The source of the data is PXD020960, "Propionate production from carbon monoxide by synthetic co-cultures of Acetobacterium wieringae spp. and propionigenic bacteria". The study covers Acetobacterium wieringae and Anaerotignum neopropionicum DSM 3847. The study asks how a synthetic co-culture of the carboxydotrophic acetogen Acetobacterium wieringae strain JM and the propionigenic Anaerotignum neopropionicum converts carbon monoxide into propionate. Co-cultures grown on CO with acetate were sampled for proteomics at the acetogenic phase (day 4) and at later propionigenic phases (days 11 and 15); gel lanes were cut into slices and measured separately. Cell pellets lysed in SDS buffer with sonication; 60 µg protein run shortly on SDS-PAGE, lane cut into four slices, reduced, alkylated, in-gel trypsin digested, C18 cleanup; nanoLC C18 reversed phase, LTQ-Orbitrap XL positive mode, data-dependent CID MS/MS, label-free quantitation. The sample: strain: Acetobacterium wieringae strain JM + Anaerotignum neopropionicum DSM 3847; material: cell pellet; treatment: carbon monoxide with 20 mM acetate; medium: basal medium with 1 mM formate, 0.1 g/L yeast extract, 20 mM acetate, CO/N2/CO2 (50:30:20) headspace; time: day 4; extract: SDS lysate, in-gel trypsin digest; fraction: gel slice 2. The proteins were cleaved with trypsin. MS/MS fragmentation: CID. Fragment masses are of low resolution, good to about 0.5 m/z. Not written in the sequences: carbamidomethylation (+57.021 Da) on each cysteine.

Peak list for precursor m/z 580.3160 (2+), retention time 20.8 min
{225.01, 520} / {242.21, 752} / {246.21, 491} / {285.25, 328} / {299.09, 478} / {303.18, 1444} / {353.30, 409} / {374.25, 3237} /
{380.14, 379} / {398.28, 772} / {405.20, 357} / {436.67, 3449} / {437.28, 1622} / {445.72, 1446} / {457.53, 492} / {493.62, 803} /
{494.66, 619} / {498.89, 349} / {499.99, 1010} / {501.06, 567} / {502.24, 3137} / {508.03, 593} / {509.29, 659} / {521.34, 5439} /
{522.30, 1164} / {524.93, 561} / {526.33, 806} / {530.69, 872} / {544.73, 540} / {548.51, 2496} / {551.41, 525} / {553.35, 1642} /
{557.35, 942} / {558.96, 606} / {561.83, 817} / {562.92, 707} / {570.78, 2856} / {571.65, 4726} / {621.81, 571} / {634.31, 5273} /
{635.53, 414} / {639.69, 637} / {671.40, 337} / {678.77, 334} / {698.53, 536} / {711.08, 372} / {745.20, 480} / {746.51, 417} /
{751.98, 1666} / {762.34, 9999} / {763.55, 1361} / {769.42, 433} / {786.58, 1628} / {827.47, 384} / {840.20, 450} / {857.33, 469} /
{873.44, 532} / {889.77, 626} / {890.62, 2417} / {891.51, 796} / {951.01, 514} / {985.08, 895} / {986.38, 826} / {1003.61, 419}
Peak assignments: y7 (762.34), y5 (521.34), y6 (634.31), p-H2O^2+ (571.65), y4 (374.25), y9^2+ (502.24), y8 (890.62), b7 (786.58), y8^2+ (445.72), y3 (303.18), y5 isotope (522.30), y10^2+ (530.69), b5 (526.33), y8 isotope (891.51), b4 (398.28), a3 (242.21), b5-NH3 (509.29), y8-NH3 (873.44), y2 (246.21), b7-NH3 (769.42), y9 (1003.61), b4-H2O (380.14), y3-H2O (285.25)
Candidates, best first: {"VGLQQLM(+15.99)AGAR": "99%"}
Mods: oxidation on M7; Chemical formula: C48H86N16O15S; Precursor mass error: -0.4 ppm; Intensity explained: 58%; Backbone bonds with an ion: 9 of 10; Stretches of unproven order: A10-R11